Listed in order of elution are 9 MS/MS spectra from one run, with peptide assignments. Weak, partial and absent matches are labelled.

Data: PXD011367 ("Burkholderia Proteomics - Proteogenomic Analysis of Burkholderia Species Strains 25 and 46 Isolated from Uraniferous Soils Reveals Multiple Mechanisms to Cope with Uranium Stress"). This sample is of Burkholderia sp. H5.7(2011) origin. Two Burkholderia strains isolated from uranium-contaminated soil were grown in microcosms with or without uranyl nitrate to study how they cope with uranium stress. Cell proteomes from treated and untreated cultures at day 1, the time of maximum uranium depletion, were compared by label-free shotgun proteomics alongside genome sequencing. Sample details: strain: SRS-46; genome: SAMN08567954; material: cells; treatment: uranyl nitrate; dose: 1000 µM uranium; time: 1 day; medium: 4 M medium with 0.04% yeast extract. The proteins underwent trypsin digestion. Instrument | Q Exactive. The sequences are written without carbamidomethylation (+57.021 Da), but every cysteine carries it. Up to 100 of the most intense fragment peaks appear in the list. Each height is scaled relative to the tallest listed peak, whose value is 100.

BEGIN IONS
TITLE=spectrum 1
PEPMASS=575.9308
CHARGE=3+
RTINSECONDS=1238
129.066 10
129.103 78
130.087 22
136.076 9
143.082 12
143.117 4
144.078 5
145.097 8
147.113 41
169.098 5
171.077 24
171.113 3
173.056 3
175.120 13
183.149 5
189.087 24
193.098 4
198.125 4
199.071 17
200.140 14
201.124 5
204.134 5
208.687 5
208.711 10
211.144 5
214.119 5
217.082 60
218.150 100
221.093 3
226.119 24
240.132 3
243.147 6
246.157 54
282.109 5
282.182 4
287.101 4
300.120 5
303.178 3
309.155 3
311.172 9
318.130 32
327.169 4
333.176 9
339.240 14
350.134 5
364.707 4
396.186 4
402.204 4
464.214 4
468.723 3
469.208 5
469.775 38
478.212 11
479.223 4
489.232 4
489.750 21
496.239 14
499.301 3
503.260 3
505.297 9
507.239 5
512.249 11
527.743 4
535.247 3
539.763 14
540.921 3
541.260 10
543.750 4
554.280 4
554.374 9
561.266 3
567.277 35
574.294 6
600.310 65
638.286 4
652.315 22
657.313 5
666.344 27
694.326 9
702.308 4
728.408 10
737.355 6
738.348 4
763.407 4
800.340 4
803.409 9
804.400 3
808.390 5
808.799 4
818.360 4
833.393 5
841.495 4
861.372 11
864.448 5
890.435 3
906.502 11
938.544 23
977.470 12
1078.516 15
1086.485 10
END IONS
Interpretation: no reliable match
Observed mass: 1724.771 Da
Several fragments fit a peptide of similar m/z: AAAPLKPAADAR [z=2] - 143.08 b2, 175.12 y1, 214.12 b3, 246.16 y2, 311.17 b4, 503.26 y5, 600.31 y6, 728.41 y7, 841.50 y8, 906.50 b10, 938.54 y9

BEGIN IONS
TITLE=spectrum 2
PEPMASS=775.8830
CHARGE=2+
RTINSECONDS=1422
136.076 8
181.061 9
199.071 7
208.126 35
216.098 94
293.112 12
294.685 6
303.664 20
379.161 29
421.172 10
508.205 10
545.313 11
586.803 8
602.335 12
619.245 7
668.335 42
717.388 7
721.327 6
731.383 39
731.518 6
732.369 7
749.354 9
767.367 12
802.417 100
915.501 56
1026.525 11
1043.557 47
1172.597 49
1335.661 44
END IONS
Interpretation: no confident match
Observed mass: 1549.751 Da

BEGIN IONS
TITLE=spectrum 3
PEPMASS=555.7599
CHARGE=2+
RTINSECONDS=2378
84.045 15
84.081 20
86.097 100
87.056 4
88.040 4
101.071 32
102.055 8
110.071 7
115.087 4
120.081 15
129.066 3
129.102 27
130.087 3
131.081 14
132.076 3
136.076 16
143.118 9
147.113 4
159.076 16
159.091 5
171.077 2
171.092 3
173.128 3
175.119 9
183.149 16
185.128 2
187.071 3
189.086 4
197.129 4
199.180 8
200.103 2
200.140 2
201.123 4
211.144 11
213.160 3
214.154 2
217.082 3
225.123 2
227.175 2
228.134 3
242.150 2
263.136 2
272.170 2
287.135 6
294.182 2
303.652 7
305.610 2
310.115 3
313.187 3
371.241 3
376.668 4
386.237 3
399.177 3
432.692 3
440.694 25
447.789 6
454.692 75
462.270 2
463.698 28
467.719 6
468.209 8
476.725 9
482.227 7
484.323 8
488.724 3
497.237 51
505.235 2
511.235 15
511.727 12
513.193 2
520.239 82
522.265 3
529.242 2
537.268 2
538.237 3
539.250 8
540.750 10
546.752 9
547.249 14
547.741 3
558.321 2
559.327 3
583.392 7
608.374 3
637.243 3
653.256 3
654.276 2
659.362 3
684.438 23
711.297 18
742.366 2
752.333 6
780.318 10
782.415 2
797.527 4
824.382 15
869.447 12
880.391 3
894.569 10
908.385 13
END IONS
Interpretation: no reliable match
Observed mass: 1109.505 Da

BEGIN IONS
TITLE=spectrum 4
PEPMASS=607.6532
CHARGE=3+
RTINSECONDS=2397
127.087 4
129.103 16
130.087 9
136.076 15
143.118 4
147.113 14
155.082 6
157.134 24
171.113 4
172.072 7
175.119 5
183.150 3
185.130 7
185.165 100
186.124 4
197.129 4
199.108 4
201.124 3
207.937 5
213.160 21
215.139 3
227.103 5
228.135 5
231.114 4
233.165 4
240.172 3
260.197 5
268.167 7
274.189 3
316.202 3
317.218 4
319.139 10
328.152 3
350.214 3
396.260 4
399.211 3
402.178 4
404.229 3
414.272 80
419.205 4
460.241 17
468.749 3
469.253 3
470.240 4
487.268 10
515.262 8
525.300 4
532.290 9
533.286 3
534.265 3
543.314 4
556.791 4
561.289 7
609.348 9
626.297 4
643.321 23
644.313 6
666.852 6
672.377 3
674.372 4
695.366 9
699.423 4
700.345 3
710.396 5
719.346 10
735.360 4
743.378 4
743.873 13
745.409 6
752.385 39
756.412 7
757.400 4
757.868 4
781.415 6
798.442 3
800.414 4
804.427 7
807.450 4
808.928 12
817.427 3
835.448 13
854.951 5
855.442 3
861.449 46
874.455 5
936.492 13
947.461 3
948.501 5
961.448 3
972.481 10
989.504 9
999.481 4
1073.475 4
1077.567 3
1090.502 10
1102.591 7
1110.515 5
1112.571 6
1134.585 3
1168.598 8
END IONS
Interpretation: none found
Observed mass: 1819.938 Da
Several fragments fit a peptide of similar m/z: IFSRPAYIEALTPSEK [z=3] - 147.11 y1, 460.24 y4, 561.29 y5, 674.37 y6, 745.41 y7, 835.45 b7, 874.46 y8, 1077.57 b9

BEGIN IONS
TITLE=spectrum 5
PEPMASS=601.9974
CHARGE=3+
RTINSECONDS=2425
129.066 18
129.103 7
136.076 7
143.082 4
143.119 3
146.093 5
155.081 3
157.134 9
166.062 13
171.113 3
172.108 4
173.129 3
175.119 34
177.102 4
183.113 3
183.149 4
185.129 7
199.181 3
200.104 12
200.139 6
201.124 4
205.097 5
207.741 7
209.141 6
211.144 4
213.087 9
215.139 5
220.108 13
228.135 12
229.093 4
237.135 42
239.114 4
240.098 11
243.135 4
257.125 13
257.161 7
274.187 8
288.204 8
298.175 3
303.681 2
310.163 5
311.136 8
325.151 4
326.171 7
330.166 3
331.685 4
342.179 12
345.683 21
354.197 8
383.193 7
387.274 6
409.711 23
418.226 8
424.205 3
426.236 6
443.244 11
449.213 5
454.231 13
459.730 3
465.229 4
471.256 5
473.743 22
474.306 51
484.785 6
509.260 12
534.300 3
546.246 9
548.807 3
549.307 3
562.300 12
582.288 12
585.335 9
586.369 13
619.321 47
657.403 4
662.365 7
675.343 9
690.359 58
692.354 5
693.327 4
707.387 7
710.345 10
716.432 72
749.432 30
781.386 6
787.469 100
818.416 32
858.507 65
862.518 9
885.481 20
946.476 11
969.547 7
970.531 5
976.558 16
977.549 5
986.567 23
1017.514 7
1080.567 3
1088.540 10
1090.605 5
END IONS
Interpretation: unassigned
Observed mass: 1802.970 Da

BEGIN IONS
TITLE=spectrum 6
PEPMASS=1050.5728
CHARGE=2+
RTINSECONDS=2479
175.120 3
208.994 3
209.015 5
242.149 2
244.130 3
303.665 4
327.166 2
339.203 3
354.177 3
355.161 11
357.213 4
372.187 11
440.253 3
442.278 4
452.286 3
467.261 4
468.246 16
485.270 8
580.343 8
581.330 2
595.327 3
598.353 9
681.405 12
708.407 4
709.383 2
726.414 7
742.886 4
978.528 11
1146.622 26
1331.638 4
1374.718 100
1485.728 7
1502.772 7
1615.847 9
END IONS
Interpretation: not identified
Observed mass: 2099.131 Da

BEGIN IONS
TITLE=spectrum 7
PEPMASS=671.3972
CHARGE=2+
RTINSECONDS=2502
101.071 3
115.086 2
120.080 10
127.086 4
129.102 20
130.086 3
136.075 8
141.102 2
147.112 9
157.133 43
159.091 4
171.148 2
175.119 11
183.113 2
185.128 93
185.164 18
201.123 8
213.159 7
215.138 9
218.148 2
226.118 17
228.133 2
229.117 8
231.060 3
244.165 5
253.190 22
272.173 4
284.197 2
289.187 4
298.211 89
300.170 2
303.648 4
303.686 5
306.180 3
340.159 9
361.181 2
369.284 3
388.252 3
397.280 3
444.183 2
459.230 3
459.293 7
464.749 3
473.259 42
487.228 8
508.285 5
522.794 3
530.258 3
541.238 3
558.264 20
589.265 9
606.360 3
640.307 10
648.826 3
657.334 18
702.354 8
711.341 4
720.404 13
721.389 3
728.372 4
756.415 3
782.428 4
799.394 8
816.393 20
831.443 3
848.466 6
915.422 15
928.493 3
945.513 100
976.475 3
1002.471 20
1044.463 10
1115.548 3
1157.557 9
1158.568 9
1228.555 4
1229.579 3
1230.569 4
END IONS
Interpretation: unknown
Observed mass: 1340.780 Da

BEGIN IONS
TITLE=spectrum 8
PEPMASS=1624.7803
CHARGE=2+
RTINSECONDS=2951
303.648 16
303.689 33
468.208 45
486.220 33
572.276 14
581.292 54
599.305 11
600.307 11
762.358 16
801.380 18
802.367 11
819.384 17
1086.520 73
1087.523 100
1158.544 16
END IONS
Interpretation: none found
Observed mass: 3247.546 Da

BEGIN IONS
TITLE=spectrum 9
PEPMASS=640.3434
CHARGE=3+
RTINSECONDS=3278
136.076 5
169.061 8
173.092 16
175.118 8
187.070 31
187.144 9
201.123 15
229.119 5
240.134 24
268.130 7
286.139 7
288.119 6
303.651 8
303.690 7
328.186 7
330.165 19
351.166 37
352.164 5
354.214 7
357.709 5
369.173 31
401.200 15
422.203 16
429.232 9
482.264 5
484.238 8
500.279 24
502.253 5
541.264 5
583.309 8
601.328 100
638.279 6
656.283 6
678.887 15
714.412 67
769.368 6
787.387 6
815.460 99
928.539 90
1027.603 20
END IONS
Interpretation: IDGKPVWHTGNLTPLDR
Estimated confidence: strong, 85%
Modified residues: none
Observed mass: 1918.008 Da
Order taken from the database: I1-D2, K4-N11, P14-D16
Annotated peaks: 601.33 y5, 714.41 y6, 500.28 y4, 201.12 a2, 175.12 y1, 268.13 b3-H2O, 286.14 b3, 482.26 y4-H2O, 229.12 b2, 357.71 y6^2